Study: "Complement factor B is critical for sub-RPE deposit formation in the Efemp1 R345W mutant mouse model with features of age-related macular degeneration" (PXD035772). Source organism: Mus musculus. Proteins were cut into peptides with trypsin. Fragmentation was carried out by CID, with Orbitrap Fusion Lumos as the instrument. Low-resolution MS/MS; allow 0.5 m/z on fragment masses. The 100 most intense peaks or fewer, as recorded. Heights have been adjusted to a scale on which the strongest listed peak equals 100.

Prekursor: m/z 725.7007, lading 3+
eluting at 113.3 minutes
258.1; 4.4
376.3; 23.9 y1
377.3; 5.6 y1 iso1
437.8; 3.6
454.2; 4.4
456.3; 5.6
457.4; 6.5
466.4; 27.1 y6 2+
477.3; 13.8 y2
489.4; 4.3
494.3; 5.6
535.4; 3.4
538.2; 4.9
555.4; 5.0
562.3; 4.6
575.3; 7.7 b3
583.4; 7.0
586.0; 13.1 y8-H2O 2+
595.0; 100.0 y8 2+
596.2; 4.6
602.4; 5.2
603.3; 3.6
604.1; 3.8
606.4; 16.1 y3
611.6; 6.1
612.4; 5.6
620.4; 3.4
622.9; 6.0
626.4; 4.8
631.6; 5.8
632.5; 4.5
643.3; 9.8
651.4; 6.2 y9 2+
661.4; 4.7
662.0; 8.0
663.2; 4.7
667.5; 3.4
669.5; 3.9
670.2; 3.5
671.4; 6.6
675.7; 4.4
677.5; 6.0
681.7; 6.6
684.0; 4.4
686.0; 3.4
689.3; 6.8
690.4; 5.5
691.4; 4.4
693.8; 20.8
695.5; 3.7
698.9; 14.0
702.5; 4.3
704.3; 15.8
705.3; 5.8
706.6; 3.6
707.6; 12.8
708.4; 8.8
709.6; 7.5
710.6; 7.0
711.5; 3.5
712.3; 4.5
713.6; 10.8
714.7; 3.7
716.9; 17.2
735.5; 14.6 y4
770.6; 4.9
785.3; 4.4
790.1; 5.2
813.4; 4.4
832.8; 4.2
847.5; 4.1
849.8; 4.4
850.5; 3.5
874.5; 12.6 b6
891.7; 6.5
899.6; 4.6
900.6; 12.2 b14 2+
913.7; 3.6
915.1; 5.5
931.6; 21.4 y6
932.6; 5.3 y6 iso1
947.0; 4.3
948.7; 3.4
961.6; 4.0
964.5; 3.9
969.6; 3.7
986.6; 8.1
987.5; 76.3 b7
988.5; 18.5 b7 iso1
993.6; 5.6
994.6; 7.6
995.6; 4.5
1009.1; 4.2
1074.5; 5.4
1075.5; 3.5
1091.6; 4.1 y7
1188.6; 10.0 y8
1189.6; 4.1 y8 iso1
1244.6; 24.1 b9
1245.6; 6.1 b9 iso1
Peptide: [TMT6plex]-SEEPSDLPC[Carbamidomethyl]PVEETK[TMT6plex]
P(correct): 0.99
Modifications: a TMT 6/10/11-plex tag on the N-terminus, carbamidomethylation on C9 and a TMT 6/10/11-plex tag on K15; Formula: C87[13C]8H153N19[15N]2O34S; Calculated mass: 2174.0819 Da; Precursor error: -0.7 ppm; Protein's organism: Mus musculus; Measured neutral mass: 2174.080 Da; Order not shown by the fragments: S1-E3, P4-D6, P10-V11